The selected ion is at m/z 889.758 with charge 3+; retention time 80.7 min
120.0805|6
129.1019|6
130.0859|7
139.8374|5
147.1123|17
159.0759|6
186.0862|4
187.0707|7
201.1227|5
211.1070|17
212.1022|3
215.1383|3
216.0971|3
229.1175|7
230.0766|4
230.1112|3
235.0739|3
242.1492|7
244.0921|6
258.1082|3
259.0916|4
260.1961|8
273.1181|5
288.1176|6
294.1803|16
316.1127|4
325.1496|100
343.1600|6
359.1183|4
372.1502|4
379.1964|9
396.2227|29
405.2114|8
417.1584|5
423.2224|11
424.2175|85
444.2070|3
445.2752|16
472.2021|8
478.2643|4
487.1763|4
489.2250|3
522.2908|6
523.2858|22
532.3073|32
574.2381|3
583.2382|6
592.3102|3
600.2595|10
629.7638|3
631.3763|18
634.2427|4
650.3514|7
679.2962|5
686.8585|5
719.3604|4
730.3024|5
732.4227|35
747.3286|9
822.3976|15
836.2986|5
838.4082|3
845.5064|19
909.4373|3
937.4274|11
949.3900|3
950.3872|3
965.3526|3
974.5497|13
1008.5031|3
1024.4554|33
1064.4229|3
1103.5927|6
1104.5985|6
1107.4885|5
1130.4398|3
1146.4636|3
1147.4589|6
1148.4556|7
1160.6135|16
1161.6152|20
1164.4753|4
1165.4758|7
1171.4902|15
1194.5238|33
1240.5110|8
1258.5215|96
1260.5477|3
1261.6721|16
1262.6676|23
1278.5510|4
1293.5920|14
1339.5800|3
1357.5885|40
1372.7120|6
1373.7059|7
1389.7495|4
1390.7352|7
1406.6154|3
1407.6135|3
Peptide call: IDNEQFSDN[Deamidated]TLQTGEELTVSGQLK
Confidence in the match: 0.85
Monoisotopic mass: 2666.2559 Da | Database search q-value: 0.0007 | Source protein: Ammonia monooxygenase subunit B (amoB, A0A060HVN7) | Protein positions: 44-67 | Taxon: Nitrososphaera viennensis | Precursor neutral mass: 2666.252 Da | Residues whose order the peaks leave open: I1-D2, S7-D8, T10-L11, G21-Q22
Interpreted peaks: 120.0805: immonium F | 129.1019: y1-H2O+ | 130.0859: y1-NH3+ | 147.1123: y1+ | 201.1227: a2+ | 211.1070: b2-H2O+ | 229.1175: b2+ | 260.1961: y2+ | 273.1181: int. SGQ | 288.1176: int. TGE | 316.1127: int. GEE | 325.1496: b3-H2O+ | 343.1600: b3+ | 359.1183: int. DNE | 372.1502: int. NEQ | 417.1584: int. TGEE | 444.2070: a4+ | 445.2752: y4+ | 472.2021: b4+ | 487.1763: int. DNEQ | 532.3073: y5+ | 583.2382: b5-NH3+ | 600.2595: b5+ | 631.3763: y6+ | 730.3024: b6-NH3+ | 732.4227: y7+ | 747.3286: b6+ | 845.5064: y8+ | 949.3900: b8+ | 950.3872: b8+ iso1 | 974.5497: y9+ | 1064.4229: b9+ | 1103.5927: y10+ | 1104.5985: y10+ iso1 | 1147.4589: b10-H2O+ | 1148.4556: b10-H2O+ iso1 | 1160.6135: y11+ | 1161.6152: y11+ iso1 | 1278.5510: b11+ | 1406.6154: b12+ | 1407.6135: b12+ iso1

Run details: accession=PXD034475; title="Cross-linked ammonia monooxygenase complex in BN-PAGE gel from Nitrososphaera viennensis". The sample analysed here came from Nitrososphaera viennensis EN76. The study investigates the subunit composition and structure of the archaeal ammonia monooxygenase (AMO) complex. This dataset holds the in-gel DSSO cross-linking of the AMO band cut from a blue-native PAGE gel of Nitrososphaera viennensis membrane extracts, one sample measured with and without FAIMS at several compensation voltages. Experimental condition: strain: EN76; material: membrane protein complex (ammonia monooxygenase band); treatment: DSSO cross-linking; medium: freshwater medium with ammonium chloride and pyruvate, continuous culture; extract: DDM membrane extract, BN-PAGE band 7. Protein digestion was performed with trypsin. Measured on Q Exactive HF (HCD).